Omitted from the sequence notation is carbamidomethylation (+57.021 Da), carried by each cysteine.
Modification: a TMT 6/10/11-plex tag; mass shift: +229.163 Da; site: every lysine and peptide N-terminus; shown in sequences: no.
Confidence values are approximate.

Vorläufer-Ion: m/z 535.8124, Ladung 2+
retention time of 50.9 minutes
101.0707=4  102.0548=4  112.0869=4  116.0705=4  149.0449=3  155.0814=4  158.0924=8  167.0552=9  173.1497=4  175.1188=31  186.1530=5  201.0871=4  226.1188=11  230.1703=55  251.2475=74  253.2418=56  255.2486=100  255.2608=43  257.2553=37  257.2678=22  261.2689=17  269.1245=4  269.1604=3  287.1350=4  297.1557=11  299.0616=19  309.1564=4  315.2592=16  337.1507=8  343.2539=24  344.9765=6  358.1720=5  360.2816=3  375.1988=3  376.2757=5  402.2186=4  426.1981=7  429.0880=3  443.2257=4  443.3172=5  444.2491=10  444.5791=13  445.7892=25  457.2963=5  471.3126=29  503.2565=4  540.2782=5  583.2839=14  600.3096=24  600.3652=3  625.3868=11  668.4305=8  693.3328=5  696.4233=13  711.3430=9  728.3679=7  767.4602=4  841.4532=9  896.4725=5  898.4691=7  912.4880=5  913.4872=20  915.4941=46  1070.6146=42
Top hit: LQPGAAER
Certainty: 99%
Monoisotopic mass: 1069.6083 Da
Mass error: +1.8 ppm
Share of listed intensity explained: 37%
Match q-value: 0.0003
Neutral mass: 1069.610 Da
Residues whose order the peaks leave open: none
Peak identities:
101.0707=4[Imm-Q]  102.0548=4[Imm-E]  112.0869=4[Imm-R-NH3]  116.0705=4[?]  149.0449=3[?]  155.0814=4[?]  158.0924=8[y1-NH3+]  167.0552=9[?]  173.1497=4[?]  175.1188=31[y1+]  186.1530=5[?]  201.0871=4[?]  226.1188=11[PGA internal]  230.1703=55[cleaved tag]  251.2475=74[?]  253.2418=56[?]  255.2486=100[?]  255.2608=43[?]  257.2553=37[?]  257.2678=22[?]  261.2689=17[?]  269.1245=4[?]  269.1604=3[?]  287.1350=4[y2-NH3+]  297.1557=11[PGAA internal]  299.0616=19[?]  309.1564=4[?]  315.2592=16[a1+]  337.1507=8[?]  343.2539=24[b1+]  344.9765=6[?]  358.1720=5[y3-NH3+]  360.2816=3[?]  375.1988=3[y3+]  376.2757=5[?]  402.2186=4[?]  426.1981=7[PGAAE internal]  429.0880=3[?]  443.2257=4[?]  443.3172=5[a2+]  444.2491=10[?]  444.5791=13[?]  445.7892=25[?]  457.2963=5[?]  471.3126=29[b2+]  503.2565=4[y5+]  540.2782=5[?]  583.2839=14[y6-NH3+]  600.3096=24[y6+]  600.3652=3[?]  625.3868=11[b4+]  668.4305=8[a5+]  693.3328=5[?]  696.4233=13[b5+]  711.3430=9[y7-NH3+]  728.3679=7[y7+]  767.4602=4[b6+]  841.4532=9[?]  896.4725=5[?]  898.4691=7[?]  912.4880=5[?]  913.4872=20[?]  915.4941=46[?]  1070.6146=42[parent+]

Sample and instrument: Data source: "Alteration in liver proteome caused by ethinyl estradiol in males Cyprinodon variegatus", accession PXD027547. Sample origin: Cyprinodon variegatus. Enzyme: trypsin. Mass spectrometer used: LTQ Orbitrap Elite.